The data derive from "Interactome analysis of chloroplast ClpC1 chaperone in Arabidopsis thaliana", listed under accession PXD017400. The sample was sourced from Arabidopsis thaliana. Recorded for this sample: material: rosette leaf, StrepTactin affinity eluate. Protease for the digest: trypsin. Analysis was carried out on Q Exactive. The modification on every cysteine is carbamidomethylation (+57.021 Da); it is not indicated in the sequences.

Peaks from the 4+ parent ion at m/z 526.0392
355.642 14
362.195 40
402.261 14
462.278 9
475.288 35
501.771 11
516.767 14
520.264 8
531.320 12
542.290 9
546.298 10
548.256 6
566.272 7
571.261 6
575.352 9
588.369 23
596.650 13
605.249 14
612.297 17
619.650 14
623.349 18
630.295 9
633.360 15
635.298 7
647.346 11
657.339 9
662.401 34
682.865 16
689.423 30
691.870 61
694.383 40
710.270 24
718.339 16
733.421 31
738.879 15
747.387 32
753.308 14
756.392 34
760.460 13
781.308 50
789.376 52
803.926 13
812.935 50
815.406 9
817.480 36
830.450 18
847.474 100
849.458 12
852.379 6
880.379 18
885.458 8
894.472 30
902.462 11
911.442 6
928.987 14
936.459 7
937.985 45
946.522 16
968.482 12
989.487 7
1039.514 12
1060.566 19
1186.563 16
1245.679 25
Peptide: ILSYIEHGKNEGATLLTGGK
Confidence: near certain, 99%
Modified residues: none
Molecular formula: C93H153N25O30
Theoretical neutral mass: 2100.1215 Da
Precursor mass error: +2.9 ppm
Backbone bonds with an ion: 13 of 19
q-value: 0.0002
Marked peaks:
mz,ion
475.288,y5
542.290,y16³⁺
588.369,y6
596.650,y17³⁺
623.349,y13²⁺
682.865,y14-H2O²⁺
689.423,y7
691.870,y14²⁺
747.387,y15-H2O²⁺
756.392,y15²⁺
760.460,y8
803.926,y16-H2O²⁺
812.935,y16²⁺
817.480,y9
885.458,y17-H2O²⁺
894.472,y17²⁺
928.987,y18-H2O²⁺
937.985,y18²⁺
946.522,y10
1060.566,y11
1245.679,y13